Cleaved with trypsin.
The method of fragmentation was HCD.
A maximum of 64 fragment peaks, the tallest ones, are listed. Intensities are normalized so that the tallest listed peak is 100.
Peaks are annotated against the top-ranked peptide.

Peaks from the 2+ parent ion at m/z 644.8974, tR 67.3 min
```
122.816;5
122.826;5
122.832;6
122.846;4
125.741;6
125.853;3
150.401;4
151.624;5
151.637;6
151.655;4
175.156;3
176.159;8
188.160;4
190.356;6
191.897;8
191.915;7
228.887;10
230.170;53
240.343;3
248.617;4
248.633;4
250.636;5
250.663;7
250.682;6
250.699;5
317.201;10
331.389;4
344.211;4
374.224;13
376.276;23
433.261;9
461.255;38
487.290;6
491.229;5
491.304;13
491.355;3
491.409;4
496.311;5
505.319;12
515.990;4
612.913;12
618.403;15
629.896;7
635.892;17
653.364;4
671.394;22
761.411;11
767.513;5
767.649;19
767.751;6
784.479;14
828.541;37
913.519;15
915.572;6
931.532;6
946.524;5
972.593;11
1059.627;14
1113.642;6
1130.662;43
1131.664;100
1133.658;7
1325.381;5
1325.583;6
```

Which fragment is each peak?
230.170  whole tag
461.255  b3
828.541  y5
376.276  y1
671.394  b5
635.892  precursor-H2O^2
913.519  b7
618.403  y3
784.479  b6
374.224  b2
505.319  y2
972.593  y7
317.201  b1
433.261  a3
915.572  y6

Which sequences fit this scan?
* (tmt)-SGSPIIEK(tmt) [very strong, 99%]

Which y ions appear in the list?
y1, y2, y3, y5, y6 and y7.